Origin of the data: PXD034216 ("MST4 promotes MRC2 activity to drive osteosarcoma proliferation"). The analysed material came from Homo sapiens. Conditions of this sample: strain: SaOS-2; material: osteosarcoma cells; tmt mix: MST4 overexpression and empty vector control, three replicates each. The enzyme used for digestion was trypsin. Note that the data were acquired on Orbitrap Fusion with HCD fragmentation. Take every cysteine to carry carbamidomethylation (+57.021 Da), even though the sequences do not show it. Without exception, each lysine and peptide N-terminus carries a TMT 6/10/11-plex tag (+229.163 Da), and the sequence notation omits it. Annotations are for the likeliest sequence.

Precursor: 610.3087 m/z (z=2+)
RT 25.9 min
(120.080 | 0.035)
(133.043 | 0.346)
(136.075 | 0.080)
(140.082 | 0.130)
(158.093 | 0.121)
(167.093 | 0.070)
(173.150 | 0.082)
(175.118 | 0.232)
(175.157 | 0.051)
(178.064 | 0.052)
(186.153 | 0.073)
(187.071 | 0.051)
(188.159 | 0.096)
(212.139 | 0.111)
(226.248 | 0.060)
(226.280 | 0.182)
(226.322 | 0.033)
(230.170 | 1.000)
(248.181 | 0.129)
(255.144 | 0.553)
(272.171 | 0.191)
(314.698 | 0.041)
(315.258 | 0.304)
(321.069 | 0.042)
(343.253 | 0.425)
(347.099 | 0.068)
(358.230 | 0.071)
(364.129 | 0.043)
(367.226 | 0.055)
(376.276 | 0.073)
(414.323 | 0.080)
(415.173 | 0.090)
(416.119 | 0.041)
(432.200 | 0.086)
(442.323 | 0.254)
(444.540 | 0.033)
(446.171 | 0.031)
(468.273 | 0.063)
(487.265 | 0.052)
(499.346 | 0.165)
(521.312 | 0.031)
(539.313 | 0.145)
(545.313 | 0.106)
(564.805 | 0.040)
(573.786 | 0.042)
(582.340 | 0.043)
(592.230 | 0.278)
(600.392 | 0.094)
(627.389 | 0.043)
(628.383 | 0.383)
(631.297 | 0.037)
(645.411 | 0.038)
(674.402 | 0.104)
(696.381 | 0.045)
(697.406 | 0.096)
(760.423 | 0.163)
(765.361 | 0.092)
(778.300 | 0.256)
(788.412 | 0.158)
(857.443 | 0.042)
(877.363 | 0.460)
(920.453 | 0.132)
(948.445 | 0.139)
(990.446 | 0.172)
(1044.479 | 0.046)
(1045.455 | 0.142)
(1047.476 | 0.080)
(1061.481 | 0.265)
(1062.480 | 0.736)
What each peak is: y1 +R (175.118); y2 +P (272.171); y3 +C (432.200); y4 +C (592.230); y6 +GE (778.300); y7 +V (877.363); b1 +L (343.253); b2 +V (442.323); b3 +G (499.346); b4 +E (628.383); b5 +C (788.412); b6 +C (948.445); y1-17 (158.093); y2-17 (255.144); y3-17 (415.173); a1 (315.258); a2 (414.323); a4 (600.392); a5 (760.423); a6 (920.453); internal GE (187.071); internal CC (321.069); internal GEC (347.099); internal VGEC (446.171); imm C(cam) (133.043); cleaved tag (230.170)
Candidates, best first: {"LVGECCPR": "99%"}
PTMs: only the fixed ones | Elemental formula: C47[13C]4H87N14[15N]O15S2 | Error: -1.9 ppm | Intensity explained: 60% | Cleavages seen: 7 of 7 | Taxon: Homo sapiens